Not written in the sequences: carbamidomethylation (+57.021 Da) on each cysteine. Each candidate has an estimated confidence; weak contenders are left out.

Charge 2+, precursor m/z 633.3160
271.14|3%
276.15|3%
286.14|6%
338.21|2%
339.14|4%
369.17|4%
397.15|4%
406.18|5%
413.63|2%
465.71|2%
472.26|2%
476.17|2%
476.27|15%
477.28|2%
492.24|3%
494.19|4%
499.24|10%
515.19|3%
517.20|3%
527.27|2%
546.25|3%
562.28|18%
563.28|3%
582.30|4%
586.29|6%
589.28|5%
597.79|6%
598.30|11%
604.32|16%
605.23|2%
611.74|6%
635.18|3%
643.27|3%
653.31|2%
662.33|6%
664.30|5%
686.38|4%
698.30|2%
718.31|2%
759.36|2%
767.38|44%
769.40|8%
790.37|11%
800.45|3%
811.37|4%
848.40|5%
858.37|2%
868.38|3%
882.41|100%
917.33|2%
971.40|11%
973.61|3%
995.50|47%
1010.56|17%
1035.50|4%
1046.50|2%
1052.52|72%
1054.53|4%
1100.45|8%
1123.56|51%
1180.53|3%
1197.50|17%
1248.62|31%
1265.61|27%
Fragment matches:
y2 +EK: 276.15
y4 +SI: 476.27
y5 +Q: 604.32
y6 +Y: 767.38
y7 +D: 882.41
y8 +L: 995.50
y9 +G: 1052.52
y10 +A: 1123.56
y10^2: 562.28
y11^2 +A: 597.79
b4: 271.14
b6 +LD: 499.24
b8 +YQ: 790.37
y9-17: 1035.50
y11-17^2: 589.28
internal-GLD: 286.14
internal-DYQS: 494.19
Assignment: AAAGLDYQSIEK - 0.99
Mods: none
Molecular formula: C55H88N14O20
Intensity explained: 61%
Bonds covered: 9 of 11
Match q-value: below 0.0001
Protein's organism: Periconia digitata
Neutral mass: 1264.617 Da
Order taken from the database: S9-I10, E11-K12

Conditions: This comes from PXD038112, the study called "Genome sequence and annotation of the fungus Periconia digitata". Biological source: Periconia digitata. Proteolysis: trypsin. Tandem mass spectra were obtained on timsTOF Pro.